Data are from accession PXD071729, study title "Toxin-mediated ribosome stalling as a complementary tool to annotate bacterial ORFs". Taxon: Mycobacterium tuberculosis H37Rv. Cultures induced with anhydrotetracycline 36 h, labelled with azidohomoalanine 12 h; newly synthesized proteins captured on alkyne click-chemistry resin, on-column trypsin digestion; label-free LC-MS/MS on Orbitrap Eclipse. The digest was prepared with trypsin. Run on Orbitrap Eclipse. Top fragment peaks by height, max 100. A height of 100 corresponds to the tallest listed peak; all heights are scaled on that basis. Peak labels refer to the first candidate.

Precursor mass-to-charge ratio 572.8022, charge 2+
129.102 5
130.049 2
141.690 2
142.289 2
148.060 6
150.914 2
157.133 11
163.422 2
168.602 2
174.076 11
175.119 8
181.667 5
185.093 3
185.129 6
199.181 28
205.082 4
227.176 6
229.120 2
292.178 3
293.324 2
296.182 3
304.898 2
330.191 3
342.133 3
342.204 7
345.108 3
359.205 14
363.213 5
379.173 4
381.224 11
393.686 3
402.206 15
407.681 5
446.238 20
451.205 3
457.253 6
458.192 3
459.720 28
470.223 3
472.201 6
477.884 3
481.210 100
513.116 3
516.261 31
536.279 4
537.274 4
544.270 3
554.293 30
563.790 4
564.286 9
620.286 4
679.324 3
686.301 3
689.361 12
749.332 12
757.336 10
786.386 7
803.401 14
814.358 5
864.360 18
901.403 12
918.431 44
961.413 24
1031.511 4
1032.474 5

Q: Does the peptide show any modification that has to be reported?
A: None to report.

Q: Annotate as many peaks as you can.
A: 175.12 [y(1)], 359.21 [y(3)], 446.24 [y(4)], 689.36 [y(6)], 803.40 [y(7)], 402.21 [y(7)²⁺], 918.43 [y(8)], 459.72 [y(8)²⁺], 1031.51 [y(9)], 516.26 [y(9)²⁺], 227.18 [b(2)], 342.20 [b(3)], 901.40 [y(8)-NH3], 451.21 [y(8)-NH3²⁺], 199.18 [a(2)], 564.29 [precursor-NH3²⁺], 185.09 [int SP], 229.12 [int LD], 345.11 [int DND], 458.19 [int LDND]

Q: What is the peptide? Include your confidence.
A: LLDNDKSPSR [99%]

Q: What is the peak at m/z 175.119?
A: Ion: y(1). m/z: 175.119. Corresponds to the last residue (R), charge 1+.

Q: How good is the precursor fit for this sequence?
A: m/z (calc) = 572.8015; error = +1.3 ppm.

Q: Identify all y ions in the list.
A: y1, y3, y4, y6, y7, y8 and y9.

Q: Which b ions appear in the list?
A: b2 and b3.